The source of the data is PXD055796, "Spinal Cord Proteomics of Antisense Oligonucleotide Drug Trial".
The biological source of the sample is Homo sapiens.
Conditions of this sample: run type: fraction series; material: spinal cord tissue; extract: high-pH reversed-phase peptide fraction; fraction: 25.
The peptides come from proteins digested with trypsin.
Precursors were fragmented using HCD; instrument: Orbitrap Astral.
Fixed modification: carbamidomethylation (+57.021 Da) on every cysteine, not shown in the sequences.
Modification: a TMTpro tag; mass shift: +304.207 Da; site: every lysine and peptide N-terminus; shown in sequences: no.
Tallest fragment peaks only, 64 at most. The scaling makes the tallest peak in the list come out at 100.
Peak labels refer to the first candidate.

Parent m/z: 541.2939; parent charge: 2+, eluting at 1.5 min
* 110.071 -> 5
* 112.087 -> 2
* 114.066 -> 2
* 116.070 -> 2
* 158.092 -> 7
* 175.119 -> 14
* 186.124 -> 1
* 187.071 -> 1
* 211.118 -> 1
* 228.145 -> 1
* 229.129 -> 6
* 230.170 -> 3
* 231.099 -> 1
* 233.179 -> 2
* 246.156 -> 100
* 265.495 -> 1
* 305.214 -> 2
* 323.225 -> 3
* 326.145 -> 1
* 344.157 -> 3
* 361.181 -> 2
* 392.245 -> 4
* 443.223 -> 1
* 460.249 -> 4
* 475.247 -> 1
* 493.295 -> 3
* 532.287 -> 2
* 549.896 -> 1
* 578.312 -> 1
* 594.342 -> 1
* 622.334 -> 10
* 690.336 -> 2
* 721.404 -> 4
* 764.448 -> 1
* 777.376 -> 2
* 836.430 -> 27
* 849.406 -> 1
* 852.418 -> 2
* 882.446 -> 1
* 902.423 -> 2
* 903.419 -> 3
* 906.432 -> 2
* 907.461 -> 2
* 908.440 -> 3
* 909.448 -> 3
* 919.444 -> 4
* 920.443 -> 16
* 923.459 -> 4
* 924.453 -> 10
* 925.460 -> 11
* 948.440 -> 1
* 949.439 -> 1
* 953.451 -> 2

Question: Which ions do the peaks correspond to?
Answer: 175.119 y1 +R; 246.156 y2 +A; 361.181 y3 +D; 690.336 y6 +TDL; 392.245 b1 +S; 493.295 b2 +T; 721.404 b4 +DL; 836.430 b5 +D; 907.461 b6 +A; 158.092 y1-NH3; 228.145 y2-H2O; 229.129 y2-NH3; 344.157 y3-NH3; 532.287 parent-H2O 2+; 187.071 internal DA; 112.087 immonium R-NH3; 305.214 whole tag

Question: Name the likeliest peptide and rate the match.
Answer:
* STDLDAR (confidence 95%)

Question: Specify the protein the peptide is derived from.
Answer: Neurogenic locus notch homolog protein 3 (NOTCH3, Q9UM47), residues 1896 to 1902.

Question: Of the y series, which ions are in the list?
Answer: y1, y2, y3 and y6.

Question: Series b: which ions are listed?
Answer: b1, b2, b4, b5 and b6.

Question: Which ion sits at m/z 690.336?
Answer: m/z 690.336 = y6; the last 6 residues (TDLDAR), charge 1+.